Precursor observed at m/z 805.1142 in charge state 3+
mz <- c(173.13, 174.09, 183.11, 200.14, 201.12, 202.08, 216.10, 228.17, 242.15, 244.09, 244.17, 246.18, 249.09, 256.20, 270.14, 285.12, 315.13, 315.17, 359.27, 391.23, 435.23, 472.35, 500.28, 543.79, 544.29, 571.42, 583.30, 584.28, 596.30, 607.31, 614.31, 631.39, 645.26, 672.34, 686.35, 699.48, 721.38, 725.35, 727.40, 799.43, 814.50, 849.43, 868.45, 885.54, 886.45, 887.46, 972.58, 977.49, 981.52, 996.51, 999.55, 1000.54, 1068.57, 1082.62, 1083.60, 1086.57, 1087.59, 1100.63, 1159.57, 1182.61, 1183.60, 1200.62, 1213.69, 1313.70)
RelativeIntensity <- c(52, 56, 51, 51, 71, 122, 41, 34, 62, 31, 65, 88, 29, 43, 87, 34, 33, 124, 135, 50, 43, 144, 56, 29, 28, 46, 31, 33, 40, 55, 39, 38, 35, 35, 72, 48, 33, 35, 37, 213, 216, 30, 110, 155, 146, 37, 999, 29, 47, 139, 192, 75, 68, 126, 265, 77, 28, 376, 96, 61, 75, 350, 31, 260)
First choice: KVGNTE[Carbamidomethyl]LSISNLQSADQVLLVK
Match confidence: 0.60
Other possibilities: K[Carbamidomethyl]VGNTELSISNLQSADQVLLVK (0.05); [Carbamidomethyl]-KVGNTELSISNLQSADQVLLVK (0.05)
The doubt is over which residue is modified.
Fragment annotation (first sequence): 173.13 (int LS-CO), 174.09 (int SN-CO), 183.11 (int LS-H2O), 201.12 (int LS), 202.08 (int SN), 216.10 (int NT), 228.17 (b2), 242.15 (int LQ), 244.09 (int DQ), 246.18 (y2), 315.17 (int ISN), 359.27 (y3), 435.23 (b8-NH3^2+), 472.35 (y4), 500.28 (b5), 543.79 (b10^2+), 571.42 (y5), 686.35 (b6), 699.48 (y6), 721.38 (b13^2+), 799.43 (b7), 814.50 (y7), 849.43 (b16-NH3^2+), 868.45 (b8-H2O), 885.54 (y8), 886.45 (b8), 972.58 (y9), 981.52 (b9-H2O), 999.55 (b9), 1068.57 (b10-H2O), 1082.62 (y10-H2O), 1083.60 (y10-NH3), 1086.57 (b10), 1100.63 (y10), 1182.61 (b11-H2O), 1183.60 (b11-NH3), 1200.62 (b11), 1213.69 (y11), 1313.70 (b12)

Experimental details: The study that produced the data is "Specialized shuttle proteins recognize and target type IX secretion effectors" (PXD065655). Material from Flavobacterium johnsoniae was analysed. The sample: strain: CJ1827 (streptomycin-resistant derivative of ATCC 17061); material: cell lysate; medium: Casitone Yeast Extract (CYE); extract: anti-GFP co-immunoprecipitation after DSSO cross-linking. Peptides were generated by digestion with trypsin. The spectra were recorded on Q Exactive Plus. Charge deconvolution was applied to those fragments whose charge was readable.